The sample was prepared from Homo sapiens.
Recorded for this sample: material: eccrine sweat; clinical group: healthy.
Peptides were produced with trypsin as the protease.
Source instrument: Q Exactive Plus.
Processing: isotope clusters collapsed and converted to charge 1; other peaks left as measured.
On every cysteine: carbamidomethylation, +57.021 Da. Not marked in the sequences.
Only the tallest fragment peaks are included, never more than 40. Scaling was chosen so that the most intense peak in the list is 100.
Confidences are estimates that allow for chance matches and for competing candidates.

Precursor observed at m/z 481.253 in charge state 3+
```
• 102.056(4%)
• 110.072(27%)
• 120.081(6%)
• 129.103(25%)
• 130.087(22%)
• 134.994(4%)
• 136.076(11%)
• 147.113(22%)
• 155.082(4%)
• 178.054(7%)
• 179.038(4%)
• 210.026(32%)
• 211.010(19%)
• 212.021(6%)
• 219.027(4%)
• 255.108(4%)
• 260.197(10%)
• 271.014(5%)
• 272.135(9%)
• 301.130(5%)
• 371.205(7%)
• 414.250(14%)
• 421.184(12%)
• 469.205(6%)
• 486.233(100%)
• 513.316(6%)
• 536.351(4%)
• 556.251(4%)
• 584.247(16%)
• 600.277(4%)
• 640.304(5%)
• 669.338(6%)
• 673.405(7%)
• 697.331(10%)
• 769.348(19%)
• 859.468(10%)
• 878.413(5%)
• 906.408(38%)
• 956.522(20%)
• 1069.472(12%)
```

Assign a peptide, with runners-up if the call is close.
RDVDPGEHYILK (almost certain)

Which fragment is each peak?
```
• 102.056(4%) [immonium E]
• 110.072(27%) [immonium H]
• 120.081(6%) [unknown]
• 129.103(25%) [y1-H2O]
• 130.087(22%) [y1-NH3]
• 134.994(4%) [unknown]
• 136.076(11%) [immonium Y]
• 147.113(22%) [y1]
• 155.082(4%) [int PG]
• 178.054(7%) [unknown]
• 179.038(4%) [unknown]
• 210.026(32%) [unknown]
• 211.010(19%) [unknown]
• 212.021(6%) [unknown]
• 219.027(4%) [unknown]
• 255.108(4%) [b2-NH3]
• 260.197(10%) [y2]
• 271.014(5%) [unknown]
• 272.135(9%) [b2]
• 301.130(5%) [int HY]
• 371.205(7%) [b3]
• 414.250(14%) [unknown]
• 421.184(12%) [int PGEH]
• 469.205(6%) [b4-NH3]
• 486.233(100%) [b4]
• 513.316(6%) [unknown]
• 536.351(4%) [y4]
• 556.251(4%) [unknown]
• 584.247(16%) [int PGEHY]
• 600.277(4%) [unknown]
• 640.304(5%) [b6]
• 669.338(6%) [unknown]
• 673.405(7%) [y5]
• 697.331(10%) [int PGEHYI]
• 769.348(19%) [b7]
• 859.468(10%) [y7]
• 878.413(5%) [a8]
• 906.408(38%) [b8]
• 956.522(20%) [y8]
• 1069.472(12%) [b9]
```

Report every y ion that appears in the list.
y1, y2, y4, y5, y7 and y8.